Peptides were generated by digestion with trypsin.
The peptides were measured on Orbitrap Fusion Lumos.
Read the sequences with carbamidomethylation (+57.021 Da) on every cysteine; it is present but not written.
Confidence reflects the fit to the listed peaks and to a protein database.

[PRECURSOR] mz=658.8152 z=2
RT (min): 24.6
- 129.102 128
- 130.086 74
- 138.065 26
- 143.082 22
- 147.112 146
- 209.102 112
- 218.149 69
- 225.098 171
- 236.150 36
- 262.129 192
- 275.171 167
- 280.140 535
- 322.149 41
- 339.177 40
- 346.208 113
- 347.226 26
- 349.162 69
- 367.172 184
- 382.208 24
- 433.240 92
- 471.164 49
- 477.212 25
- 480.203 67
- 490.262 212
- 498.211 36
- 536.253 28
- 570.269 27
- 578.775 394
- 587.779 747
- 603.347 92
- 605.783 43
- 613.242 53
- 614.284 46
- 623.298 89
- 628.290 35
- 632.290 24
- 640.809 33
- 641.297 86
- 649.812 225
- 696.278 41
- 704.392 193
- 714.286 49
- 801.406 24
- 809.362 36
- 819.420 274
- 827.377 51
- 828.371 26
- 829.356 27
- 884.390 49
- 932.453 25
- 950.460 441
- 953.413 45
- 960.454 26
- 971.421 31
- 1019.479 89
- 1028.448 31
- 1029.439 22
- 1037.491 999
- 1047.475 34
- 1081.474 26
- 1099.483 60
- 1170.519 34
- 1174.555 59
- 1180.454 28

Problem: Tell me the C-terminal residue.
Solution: Lysine [K].

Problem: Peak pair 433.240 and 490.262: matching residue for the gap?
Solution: The match is glycine (G): gap 57.022, residue mass 57.021.

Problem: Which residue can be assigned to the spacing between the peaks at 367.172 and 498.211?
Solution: The spacing comes out at 131.039. That corresponds to methionine (M), residue mass 131.040.

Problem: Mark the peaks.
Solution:
147.112 y1
218.149 y2
275.171 y3
346.208 y4
433.240 y5
490.262 y6
603.347 y7
704.392 y8
819.420 y9
950.460 y10
1037.491 y11
1174.555 y12
587.779 y12^2
623.298 y13^2
143.082 b2
280.140 b3
367.172 b4
498.211 b5
613.242 b6
714.286 b7
827.377 b8
884.390 b9
971.421 b10
1099.483 b12
1170.519 b13
129.102 y1-H2O
130.086 y1-NH3
801.406 y9-H2O
932.453 y10-H2O
1019.479 y11-H2O
578.775 y12-H2O^2
262.129 b3-H2O
349.162 b4-H2O
480.203 b5-H2O
696.278 b7-H2O
809.362 b8-H2O
953.413 b10-H2O
477.212 b10-H2O^2
1081.474 b12-H2O
339.177 a4
649.812 prec-H2O^2
209.102 int AH
225.098 int HS
471.164 int HSMD

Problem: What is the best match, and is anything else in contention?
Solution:
1. AAHSMDTLGSAGAK [0.99]

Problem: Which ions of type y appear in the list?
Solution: y1, y2, y3, y4, y5, y6, y7, y8, y9, y10, y11, y12 and y13.